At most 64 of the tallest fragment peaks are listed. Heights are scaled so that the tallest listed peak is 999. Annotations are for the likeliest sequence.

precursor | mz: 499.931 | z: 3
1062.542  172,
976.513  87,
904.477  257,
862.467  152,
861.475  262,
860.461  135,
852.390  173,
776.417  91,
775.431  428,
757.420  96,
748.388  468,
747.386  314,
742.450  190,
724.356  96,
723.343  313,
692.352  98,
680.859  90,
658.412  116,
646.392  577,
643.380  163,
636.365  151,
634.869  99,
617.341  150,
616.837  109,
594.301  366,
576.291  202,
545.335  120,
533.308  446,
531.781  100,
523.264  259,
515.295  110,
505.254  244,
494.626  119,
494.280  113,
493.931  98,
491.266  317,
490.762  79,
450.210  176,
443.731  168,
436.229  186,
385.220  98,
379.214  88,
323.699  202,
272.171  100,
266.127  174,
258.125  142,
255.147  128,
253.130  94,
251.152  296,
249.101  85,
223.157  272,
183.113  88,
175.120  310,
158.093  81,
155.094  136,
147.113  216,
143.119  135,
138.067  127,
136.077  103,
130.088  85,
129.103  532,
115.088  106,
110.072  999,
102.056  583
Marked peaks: 102.056: imm. E | 110.072: imm. H | 129.103: y1-H2O | 130.088: y1-NH3 | 147.113: y1 | 249.101: b2-NH3 | 253.130: b5-H2O 2+ | 266.127: b2 | 323.699: y5 2+ | 379.214: y6-H2O 2+ | 436.229: b4 | 443.731: y7-H2O 2+ | 493.931: parent-H2O 3+ | 505.254: b5-H2O | 515.295: y4-H2O | 523.264: b5 | 531.781: y9 2+ | 533.308: y4 | 576.291: b6-H2O | 594.301: b6 | 616.837: y11 2+ | 617.341: y11 2+ M+1 | 646.392: y5 | 680.859: y12 2+ | 723.343: b7 | 757.420: y6-H2O | 775.431: y6 | 852.390: b8 | 904.477: y7 | 1062.542: y9
Peptide candidates:
1. HQGISAEELERTK, probability 0.99
Mods: none | Formula: C62H104N20O23 | Share of listed intensity explained: 58% | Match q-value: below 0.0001 | Source protein: Mitochondrial-processing peptidase subunit beta (DEACI_0968, A0A8S0W9E5)

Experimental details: The sample was prepared from Acididesulfobacillus acetoxydans. Conditions of this sample: strain: DSM 29876; material: cells; medium: anoxic basal medium with glycerol and yeast extract; time: mid-exponential phase; treatment: nitrate as electron acceptor (20 mM nitrate). Digestion protease: trypsin. The mass spectrometer used was Orbitrap Exploris 480, with HCD as the fragmentation method.